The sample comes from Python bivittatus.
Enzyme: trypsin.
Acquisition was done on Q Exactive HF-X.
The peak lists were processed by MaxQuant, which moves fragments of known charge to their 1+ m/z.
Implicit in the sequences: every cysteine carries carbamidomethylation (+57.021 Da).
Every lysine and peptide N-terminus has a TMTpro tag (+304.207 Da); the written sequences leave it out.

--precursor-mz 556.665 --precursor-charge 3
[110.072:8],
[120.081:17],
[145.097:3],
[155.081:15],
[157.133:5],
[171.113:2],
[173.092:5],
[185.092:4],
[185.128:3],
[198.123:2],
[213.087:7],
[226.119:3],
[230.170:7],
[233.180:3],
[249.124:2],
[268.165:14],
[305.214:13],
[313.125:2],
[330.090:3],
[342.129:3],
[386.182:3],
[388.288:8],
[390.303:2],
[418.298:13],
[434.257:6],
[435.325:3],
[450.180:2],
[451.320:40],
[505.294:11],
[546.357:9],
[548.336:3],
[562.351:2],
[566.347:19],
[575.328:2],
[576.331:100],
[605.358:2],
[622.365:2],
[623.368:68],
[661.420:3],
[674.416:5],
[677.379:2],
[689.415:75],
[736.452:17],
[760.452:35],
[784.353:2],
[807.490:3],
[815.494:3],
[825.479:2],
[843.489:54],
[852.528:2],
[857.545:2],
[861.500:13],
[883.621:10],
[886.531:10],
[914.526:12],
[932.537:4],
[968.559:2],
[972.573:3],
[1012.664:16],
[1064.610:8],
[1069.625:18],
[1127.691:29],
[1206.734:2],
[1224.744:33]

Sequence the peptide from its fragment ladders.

Precursor m/z 556.665, charge 3+, neutral mass 1666.973 Da.

y series, read from the C-terminus, starting from water plus a proton (19.018):
y1 451.320: +432.302 = K(+304.21)
y2 566.347: +115.027 = D
y3 623.368: +57.021 = G
y4 736.452: +113.084 = L/I
y5 807.490: +71.038 = A
Last y ion to whole peptide (MH+): 860.49 = residues not identified by this step

The b series goes from the N-terminus, and its starting value is a proton (1.007):
b1 434.257: +433.250 = E with the terminal +304.21
b2 505.294: +71.037 = A
b3 576.331: +71.037 = A
b4 689.415: +113.084 = L/I
b5 760.452: +71.037 = A
b6 861.500: +101.048 = T
b7 932.537: +71.037 = A

Assigned peptide EAALATALGDK, theoretical mass 1666.975 Da. These steps cannot tell L from I.

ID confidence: 99%
Fragment ions:
* 451.320 = y1+
* 566.347 = y2+
* 623.368 = y3+
* 736.452 = y4+
* 807.490 = y5+
* 434.257 = b1+
* 505.294 = b2+
* 576.331 = b3+
* 689.415 = b4+
* 760.452 = b5+
* 861.500 = b6+
* 932.537 = b7+
* 605.358 = y3-H2O+
* 843.489 = b6-H2O+
* 914.526 = b7-H2O+
* 548.336 = a3+
* 661.420 = a4+
* 145.097 = internal AT-CO
* 155.081 = internal AT-H2O
* 157.133 = internal AL-CO
* 171.113 = internal LG
* 173.092 = internal AT
* 185.128 = internal AL
* 305.214 = tag ion